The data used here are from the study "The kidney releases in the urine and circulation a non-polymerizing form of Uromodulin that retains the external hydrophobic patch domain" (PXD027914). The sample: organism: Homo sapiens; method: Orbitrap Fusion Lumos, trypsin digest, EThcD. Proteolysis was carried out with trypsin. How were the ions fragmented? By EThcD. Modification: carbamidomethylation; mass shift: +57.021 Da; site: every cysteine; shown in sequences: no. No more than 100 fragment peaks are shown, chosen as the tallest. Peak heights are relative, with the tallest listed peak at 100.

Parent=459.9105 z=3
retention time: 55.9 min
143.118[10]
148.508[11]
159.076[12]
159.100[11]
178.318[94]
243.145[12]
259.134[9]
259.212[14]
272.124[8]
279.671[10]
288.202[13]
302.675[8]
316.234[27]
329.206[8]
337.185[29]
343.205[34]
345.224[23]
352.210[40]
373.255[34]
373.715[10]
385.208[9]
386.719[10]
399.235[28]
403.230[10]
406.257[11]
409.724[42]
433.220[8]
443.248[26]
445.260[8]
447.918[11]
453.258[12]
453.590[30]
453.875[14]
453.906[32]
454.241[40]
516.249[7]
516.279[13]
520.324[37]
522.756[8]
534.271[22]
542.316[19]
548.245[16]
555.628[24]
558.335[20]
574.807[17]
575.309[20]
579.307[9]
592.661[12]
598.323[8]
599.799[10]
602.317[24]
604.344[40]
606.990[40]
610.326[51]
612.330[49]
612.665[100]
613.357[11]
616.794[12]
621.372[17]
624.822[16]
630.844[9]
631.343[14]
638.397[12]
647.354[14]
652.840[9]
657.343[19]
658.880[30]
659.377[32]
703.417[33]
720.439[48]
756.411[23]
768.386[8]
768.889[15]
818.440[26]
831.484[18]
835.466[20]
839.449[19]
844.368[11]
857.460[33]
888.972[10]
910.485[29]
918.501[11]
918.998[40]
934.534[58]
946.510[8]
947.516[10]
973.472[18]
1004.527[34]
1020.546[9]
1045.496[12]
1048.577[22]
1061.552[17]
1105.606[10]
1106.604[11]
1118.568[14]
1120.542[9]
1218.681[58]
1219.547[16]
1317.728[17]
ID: GTAWDQSPIFKK [0.50]; GTAWDQSPLFKK [0.50]
The sequence fits with Ile and with Leu.
Neutral mass: 1376.710 Da
Identified fragments for the leading candidate:
574.81 → y9^2
610.33 → y10^2
406.26 → z3
831.48 → z7
946.51 → z8
602.32 → z10^2
652.84 → z11^2
159.08 → b2
433.22 → c4
548.25 → c5
973.47 → c9
1120.54 → c10
624.82 → c11^2
947.52 → z8+H
453.91 → precursor-H2O^3
454.24 → precursor-H2O^3 M+1
575.31 → y9^2 M+1